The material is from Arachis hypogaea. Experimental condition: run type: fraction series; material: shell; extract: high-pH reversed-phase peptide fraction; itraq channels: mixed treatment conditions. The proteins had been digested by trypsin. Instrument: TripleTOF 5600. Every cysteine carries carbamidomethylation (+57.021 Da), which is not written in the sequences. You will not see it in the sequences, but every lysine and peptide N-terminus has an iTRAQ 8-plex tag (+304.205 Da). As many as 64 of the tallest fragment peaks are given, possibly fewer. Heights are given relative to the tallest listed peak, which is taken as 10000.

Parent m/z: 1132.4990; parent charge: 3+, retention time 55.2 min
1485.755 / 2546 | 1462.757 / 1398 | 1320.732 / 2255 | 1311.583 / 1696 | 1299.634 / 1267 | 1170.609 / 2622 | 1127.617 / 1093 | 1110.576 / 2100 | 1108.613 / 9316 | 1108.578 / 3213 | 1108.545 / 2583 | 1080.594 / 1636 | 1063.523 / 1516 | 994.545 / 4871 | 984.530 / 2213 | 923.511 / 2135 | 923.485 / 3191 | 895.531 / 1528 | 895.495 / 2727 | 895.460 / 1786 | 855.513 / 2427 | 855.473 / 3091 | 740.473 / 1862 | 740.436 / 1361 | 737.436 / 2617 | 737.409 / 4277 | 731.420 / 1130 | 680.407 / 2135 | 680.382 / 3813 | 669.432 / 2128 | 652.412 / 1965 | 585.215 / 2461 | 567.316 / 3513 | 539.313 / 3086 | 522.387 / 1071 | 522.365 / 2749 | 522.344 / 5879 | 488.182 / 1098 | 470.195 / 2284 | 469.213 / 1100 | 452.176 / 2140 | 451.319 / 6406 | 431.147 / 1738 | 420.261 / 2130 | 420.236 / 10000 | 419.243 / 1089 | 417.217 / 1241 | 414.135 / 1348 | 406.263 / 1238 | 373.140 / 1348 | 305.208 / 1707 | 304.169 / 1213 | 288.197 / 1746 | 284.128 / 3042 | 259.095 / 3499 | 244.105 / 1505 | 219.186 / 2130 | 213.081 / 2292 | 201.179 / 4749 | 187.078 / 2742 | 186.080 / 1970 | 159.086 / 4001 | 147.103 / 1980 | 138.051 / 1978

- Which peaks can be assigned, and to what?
  419.243 → y5-H2O++
420.236 → b1
451.319 → y1
522.365 → y2
539.313 → a2
567.316 → b2
585.215 → int(PDAADD)
669.432 → y3
680.382 → b3
737.409 → b4
740.473 → y4
855.473 → y5
895.495 → a5
923.485 → b5
984.530 → y6
994.545 → b6
1108.578 → b7
1170.609 → y8
1299.634 → y9

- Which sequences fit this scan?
  DFIGWANPDAADDSMWEDAEDAFAK
Assignment confidence: near certain